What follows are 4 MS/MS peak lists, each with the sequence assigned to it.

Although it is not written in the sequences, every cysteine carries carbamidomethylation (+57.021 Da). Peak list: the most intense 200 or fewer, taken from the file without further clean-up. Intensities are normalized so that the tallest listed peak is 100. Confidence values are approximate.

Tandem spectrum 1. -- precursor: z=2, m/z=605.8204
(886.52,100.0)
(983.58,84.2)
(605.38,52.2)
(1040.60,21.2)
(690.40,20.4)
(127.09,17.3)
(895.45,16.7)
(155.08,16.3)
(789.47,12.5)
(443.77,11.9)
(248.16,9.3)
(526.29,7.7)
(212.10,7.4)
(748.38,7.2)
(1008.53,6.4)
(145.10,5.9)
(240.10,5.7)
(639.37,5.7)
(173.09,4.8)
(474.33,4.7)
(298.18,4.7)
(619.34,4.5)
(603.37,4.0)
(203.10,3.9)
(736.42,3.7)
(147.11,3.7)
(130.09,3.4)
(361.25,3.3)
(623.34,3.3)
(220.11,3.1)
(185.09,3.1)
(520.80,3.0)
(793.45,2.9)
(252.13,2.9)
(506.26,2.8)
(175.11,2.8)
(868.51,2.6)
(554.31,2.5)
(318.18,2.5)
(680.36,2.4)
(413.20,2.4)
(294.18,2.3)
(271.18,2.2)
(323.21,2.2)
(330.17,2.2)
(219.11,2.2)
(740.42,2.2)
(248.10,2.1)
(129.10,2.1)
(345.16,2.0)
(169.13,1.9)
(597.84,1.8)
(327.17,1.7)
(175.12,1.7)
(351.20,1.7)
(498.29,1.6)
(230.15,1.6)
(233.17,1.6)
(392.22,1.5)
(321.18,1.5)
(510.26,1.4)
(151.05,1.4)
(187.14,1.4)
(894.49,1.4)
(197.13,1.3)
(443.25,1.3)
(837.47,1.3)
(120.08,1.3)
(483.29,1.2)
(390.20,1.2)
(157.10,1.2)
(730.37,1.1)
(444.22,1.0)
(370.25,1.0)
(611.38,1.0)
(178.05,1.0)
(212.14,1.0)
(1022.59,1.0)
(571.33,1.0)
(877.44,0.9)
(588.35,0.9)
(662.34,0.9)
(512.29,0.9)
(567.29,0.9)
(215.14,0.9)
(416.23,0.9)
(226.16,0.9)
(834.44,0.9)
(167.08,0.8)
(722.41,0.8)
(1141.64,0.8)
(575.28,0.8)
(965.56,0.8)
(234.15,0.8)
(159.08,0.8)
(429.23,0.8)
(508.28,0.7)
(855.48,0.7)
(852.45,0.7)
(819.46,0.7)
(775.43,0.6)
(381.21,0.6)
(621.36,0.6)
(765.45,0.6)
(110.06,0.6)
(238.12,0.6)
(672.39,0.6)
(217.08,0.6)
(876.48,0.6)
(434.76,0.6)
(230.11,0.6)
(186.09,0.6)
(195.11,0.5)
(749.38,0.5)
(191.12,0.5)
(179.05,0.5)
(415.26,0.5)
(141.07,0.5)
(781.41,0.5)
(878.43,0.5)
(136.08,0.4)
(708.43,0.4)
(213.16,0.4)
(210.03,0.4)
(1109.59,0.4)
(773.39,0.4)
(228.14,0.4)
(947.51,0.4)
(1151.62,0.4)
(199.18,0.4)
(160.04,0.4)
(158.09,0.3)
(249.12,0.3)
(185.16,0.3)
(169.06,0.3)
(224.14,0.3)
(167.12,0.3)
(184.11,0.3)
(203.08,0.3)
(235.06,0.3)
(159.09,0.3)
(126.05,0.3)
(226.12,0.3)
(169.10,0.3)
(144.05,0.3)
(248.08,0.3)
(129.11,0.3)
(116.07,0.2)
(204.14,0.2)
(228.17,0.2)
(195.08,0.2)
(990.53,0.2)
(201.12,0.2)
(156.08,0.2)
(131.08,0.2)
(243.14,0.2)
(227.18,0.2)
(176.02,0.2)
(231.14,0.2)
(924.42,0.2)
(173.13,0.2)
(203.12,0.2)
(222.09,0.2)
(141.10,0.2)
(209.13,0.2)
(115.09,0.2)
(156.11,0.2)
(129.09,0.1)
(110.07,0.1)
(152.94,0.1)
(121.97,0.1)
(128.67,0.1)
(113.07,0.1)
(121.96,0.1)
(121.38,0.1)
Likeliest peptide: TTIFEINASSK
Match probability: 90%
Annotated peaks:
147.11,y1 +K
234.15,y2 +S
321.18,y3 +S
392.22,y4 +A
506.26,y5 +N
619.34,y6 +I
748.38,y7 +E
895.45,y8 +F
1008.53,y9 +I
1109.59,y10 +T
203.10,b2 +TT
129.10,y1-H2O
130.09,y1-NH3
730.37,y7-H2O
877.44,y8-H2O
878.43,y8-NH3
990.53,y9-H2O
185.09,b2-H2O
298.18,b3-H2O
175.11,a2
120.08,imm. F

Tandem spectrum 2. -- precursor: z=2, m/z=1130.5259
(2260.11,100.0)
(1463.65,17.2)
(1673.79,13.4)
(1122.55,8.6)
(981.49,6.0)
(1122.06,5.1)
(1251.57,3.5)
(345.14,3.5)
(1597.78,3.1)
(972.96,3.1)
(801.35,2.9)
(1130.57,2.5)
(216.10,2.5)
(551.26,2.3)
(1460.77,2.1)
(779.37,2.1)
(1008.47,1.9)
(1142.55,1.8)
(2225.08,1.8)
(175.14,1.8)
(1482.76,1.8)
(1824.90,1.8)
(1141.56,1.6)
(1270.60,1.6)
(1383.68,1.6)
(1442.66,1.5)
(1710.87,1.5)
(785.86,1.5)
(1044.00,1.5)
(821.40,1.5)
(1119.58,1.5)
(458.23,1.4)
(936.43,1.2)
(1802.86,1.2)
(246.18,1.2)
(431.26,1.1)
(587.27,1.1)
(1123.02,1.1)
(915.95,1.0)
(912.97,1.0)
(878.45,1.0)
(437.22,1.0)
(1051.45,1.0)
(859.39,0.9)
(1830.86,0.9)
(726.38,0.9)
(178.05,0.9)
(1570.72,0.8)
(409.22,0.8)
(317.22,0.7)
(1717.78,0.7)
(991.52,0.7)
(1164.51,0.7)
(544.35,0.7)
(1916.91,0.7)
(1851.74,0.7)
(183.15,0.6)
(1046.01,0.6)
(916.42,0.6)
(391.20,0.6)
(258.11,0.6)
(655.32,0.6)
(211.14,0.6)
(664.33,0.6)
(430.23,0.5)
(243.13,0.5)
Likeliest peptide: SQELEPIPDSLDDSETISER
Match probability: 90%
Annotated peaks:
391.20,y3 +SER
821.40,y7
936.43,y8 +D
1051.45,y9 +D
1251.57,y11 +SL
1463.65,y13 +PD
1673.79,y15 +PI
1802.86,y16 +E
216.10,b2 +SQ
345.14,b3 +E
458.23,b4 +L
587.27,b5 +E
430.23,a4

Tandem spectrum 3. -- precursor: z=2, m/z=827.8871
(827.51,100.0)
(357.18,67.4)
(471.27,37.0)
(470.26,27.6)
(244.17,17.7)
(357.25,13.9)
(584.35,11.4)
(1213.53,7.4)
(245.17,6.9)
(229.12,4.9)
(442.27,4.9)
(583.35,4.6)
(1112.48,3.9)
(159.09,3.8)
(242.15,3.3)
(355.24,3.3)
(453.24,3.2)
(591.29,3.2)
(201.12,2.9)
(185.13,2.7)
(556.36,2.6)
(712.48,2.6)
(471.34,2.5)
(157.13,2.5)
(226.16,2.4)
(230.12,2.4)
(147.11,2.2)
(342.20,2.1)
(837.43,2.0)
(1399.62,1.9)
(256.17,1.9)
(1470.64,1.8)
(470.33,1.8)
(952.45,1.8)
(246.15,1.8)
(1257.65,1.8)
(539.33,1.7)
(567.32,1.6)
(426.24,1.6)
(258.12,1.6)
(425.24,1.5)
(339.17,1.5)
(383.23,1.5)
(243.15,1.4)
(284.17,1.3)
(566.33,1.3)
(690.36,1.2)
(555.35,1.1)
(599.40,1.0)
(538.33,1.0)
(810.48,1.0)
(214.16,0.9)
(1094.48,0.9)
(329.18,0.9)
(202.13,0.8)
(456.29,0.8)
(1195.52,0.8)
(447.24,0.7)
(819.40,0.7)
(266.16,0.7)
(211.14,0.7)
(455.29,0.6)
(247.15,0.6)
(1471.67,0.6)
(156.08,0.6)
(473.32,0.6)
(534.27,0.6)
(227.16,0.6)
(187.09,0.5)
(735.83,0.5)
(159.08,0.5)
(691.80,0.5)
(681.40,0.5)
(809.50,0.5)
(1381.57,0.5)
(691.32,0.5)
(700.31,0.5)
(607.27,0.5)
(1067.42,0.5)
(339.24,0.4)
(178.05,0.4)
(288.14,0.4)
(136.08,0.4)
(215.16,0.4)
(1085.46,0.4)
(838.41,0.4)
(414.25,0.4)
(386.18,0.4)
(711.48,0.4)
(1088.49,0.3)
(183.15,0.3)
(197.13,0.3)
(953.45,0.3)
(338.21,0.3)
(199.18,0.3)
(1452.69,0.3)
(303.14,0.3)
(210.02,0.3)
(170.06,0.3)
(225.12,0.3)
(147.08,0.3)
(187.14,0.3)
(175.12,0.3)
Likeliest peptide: AIAWTCDFVGSYHK
Match probability: 90%
Annotated peaks:
147.11,y1 +K
284.17,y2 +H
447.24,y3 +Y
534.27,y4 +S
591.29,y5 +G
690.36,y6 +V
837.43,y7 +F
952.45,y8 +D
1112.48,y9 +C
1213.53,y10 +T
607.27,y10++
1399.62,y11 +W
700.31,y11++
1470.64,y12 +A
735.83,y12++
185.13,b2 +AI
256.17,b3 +A
266.16,y2-H2O
1094.48,y9-H2O
1195.52,y10-H2O
691.80,y11-NH3++
157.13,a2
136.08,imm. Y
159.09,imm. W

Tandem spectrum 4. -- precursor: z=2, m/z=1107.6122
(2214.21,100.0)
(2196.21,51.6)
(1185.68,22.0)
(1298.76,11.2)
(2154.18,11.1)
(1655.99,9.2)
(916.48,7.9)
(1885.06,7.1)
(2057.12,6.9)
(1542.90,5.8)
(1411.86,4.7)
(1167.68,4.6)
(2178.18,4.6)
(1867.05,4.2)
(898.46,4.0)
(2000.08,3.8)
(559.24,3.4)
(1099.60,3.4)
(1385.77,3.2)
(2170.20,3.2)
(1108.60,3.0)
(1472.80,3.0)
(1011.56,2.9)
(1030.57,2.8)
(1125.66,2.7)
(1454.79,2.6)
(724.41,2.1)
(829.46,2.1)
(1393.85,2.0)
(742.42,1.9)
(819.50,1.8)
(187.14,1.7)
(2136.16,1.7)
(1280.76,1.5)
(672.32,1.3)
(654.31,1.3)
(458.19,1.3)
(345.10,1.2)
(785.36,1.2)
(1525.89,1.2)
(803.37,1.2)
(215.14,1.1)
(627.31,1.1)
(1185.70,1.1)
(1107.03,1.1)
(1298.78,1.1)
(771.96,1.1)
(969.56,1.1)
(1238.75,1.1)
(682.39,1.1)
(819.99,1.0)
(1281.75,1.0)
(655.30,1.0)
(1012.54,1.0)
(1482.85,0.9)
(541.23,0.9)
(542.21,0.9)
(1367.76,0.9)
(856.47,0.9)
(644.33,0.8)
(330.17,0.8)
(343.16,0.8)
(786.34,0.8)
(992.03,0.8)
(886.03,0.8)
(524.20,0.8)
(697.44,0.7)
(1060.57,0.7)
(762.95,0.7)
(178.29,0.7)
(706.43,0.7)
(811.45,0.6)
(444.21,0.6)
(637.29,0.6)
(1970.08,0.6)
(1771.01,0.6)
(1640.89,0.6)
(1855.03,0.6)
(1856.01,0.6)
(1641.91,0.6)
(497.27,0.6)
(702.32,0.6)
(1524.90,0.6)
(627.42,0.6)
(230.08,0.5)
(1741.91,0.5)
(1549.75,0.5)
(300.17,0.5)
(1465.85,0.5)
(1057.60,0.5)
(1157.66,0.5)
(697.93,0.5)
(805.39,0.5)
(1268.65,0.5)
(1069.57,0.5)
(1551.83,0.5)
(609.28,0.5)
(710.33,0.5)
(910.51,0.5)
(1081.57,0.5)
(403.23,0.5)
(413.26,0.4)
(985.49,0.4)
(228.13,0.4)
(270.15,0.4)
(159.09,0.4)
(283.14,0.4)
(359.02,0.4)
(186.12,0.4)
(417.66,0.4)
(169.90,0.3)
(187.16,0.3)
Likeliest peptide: TLDNDIMLIKLSSPVTLNAR
Match probability: 90%
Annotated peaks:
1057.60,y10
1185.70,y11 +K
1298.78,y12 +I
1411.86,y13 +L
706.43,y13++
1542.90,y14 +M
771.96,y14++
1655.99,y15 +I
1771.01,y16 +D
1885.06,y17 +N
2000.08,y18 +D
215.14,b2 +TL
330.17,b3 +D
444.21,b4 +N
559.24,b5 +D
672.32,b6 +I
803.37,b7 +M
1640.89,b15
1855.03,b17 +TL
1167.68,y11-H2O
1280.76,y12-H2O
1393.85,y13-H2O
697.44,y13-H2O++
697.93,y13-NH3++
1524.90,y14-H2O
1525.89,y14-NH3
762.95,y14-H2O++
819.50,y15-H2O++
819.99,y15-NH3++
1867.05,y17-H2O
992.03,y18-NH3++
541.23,b5-H2O
542.21,b5-NH3
654.31,b6-H2O
655.30,b6-NH3
786.34,b7-NH3
1011.56,b19-H2O++
187.14,a2
644.33,a6
2214.21,precursor
343.16,internal LDN
345.10,internal DND
458.19,internal LDND

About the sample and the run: The specimen is from Mus musculus. Digestion: trypsin. Acquired on Orbitrap Fusion Lumos. Fragment peaks have been charge-reduced to 1+ wherever their charge could be determined.